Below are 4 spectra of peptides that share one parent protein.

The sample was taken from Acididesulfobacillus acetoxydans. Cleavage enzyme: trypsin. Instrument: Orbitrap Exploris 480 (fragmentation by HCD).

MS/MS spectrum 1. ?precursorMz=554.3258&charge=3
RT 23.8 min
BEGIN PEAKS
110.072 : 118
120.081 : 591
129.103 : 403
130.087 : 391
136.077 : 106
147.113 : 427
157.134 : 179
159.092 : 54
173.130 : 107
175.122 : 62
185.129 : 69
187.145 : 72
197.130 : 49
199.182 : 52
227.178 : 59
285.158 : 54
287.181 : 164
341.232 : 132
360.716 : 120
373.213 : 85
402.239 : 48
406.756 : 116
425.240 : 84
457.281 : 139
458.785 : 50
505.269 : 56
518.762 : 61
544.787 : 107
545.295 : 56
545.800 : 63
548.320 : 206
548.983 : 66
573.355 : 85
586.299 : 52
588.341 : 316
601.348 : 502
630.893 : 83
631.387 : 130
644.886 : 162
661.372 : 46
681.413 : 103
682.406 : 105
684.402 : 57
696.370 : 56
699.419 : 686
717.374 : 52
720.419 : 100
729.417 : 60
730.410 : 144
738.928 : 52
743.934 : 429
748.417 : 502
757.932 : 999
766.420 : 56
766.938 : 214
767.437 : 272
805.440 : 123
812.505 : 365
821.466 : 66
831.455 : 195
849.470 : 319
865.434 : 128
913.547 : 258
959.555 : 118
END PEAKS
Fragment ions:
147.113,y1
373.213,y3
699.419,y6
812.505,y7
406.756,y7 2+
913.547,y8
457.281,y8 2+
738.928,y12 2+
185.129,b2
341.232,b3
601.348,b5
748.417,b6
849.470,b7
425.240,b7 2+
588.341,b10 2+
644.886,b11 2+
757.932,b13 2+
129.103,y1-H2O
130.087,y1-NH3
681.413,y6-H2O
730.410,b6-H2O
831.455,b7-H2O
684.402,b12-H2O 2+
157.134,a2
573.355,a5
720.419,a6
821.466,a7
548.320,precursor-H2O 3+
120.081,Imm-F
136.077,Imm-Y
Call: AIRPYFTIGRLPEK
Confidence: 99%

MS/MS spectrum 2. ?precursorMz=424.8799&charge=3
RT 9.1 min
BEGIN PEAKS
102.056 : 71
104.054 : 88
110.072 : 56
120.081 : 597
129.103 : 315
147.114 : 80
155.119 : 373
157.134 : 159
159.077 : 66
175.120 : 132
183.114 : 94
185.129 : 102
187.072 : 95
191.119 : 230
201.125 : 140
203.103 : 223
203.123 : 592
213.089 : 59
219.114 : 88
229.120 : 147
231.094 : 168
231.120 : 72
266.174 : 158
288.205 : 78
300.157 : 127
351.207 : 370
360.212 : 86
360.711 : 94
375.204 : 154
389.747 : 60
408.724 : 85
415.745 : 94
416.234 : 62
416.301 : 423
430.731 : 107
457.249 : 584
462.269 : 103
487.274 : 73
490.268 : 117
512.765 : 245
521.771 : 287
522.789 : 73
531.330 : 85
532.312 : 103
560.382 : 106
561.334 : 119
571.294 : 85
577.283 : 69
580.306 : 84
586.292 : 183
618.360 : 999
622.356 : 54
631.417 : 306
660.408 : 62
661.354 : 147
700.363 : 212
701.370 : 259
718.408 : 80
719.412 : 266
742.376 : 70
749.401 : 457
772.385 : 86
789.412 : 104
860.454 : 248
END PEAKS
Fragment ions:
175.120,y1
351.207,y6 2+
408.724,y7 2+
457.249,y8 2+
521.771,y9 2+
586.292,y10 2+
571.294,y5-NH3
512.765,y9-H2O 2+
577.283,y10-H2O 2+
213.089,b2-H2O
203.103,a2
102.056,Imm-E
Call: TEEPDLGEARR
Confidence: 99%
Likely also present: LDALAQEGAKEK [z=3] - y1 147.114, b2 229.120, b3 300.157, y5 532.312, y6 661.354, y7 789.412, y8 860.454

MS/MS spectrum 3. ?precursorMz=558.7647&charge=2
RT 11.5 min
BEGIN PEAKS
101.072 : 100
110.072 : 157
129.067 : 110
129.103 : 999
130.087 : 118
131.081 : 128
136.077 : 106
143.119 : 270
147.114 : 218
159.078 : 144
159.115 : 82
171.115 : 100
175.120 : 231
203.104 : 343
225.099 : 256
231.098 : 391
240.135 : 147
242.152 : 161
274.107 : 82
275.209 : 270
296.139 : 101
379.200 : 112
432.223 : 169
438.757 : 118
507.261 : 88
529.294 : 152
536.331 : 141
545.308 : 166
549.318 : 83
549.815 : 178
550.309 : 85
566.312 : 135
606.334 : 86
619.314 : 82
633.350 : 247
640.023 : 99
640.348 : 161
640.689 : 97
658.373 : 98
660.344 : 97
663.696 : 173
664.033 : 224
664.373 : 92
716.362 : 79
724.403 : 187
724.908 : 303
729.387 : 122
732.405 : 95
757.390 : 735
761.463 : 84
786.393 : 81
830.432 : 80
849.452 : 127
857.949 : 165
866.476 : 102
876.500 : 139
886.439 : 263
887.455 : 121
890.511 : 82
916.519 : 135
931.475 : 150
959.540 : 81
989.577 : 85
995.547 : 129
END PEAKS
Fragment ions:
175.120,y1
432.223,y4
545.308,y5
660.344,y6
757.390,y7
379.200,y7 2+
886.439,y8
231.098,b2
203.104,a2
Call: TEEPDLGEAR
Confidence: 99%

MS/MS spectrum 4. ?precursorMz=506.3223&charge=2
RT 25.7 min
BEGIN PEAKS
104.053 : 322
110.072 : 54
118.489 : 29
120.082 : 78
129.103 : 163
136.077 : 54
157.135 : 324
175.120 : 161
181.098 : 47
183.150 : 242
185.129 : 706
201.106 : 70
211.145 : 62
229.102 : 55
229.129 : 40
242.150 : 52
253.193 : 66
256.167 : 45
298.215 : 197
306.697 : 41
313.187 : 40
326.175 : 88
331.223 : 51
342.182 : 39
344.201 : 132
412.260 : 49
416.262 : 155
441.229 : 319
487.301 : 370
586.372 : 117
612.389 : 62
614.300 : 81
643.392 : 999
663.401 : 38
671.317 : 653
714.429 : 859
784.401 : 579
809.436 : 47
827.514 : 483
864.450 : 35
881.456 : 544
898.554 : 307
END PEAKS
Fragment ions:
175.120,y1
416.262,y4
487.301,y5
586.372,y6
643.392,y7
714.429,y8
827.514,y9
898.554,y10
185.129,b2
298.215,b3
229.129,y2-NH3
157.135,a2
242.150,internal LAG
256.167,internal ALA
313.187,internal ALAG
Call: IALAGVAGLAR
Confidence: 99%
Likely also present: MPLGYFER [z=2] - b2 229.102, y4 614.300, y5 671.317, y6 784.401, y7 881.456

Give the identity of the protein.
Protein involved in formate dehydrogenase formation (DEACI_2863, A0A8S0X642).

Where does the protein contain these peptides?
TEEPDLGEAR (26-35), TEEPDLGEARR (26-36), AIRPYFTIGRLPEK (82-95), IALAGVAGLAR (141-151).

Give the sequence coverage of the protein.
13% (36 of 283 residues).